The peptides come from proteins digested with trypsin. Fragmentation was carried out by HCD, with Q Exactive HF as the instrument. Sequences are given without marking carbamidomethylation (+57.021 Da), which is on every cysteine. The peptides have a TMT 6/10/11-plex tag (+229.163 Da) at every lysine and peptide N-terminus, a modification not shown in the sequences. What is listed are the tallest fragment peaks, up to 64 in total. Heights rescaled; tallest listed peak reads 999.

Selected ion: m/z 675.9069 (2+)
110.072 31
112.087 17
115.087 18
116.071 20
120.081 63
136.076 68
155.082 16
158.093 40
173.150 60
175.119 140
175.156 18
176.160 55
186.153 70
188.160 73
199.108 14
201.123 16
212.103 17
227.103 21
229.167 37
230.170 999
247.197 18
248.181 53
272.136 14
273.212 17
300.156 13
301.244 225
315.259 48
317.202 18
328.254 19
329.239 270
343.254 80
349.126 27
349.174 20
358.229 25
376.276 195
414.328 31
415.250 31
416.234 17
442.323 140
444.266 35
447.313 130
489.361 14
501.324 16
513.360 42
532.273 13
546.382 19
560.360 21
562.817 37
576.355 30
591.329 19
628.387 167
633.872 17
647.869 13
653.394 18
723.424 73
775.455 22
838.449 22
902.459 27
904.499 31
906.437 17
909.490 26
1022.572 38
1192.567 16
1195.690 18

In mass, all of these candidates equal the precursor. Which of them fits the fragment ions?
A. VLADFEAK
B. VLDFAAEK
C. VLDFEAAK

A: VLADFEAK.

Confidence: 99%
Annotated peaks: F immonium (120.081), whole tag (230.170), int LAD (300.156), a1 (301.244), b1 (329.239), y1 (376.276), a2 (414.328), b2 (442.323), y2 (447.313), b3 (513.360), y3 (576.355), b4 (628.387), y4 (723.424), b5 (775.455), y5 (838.449), b6 (904.499), y6 (909.490), y7 (1022.572)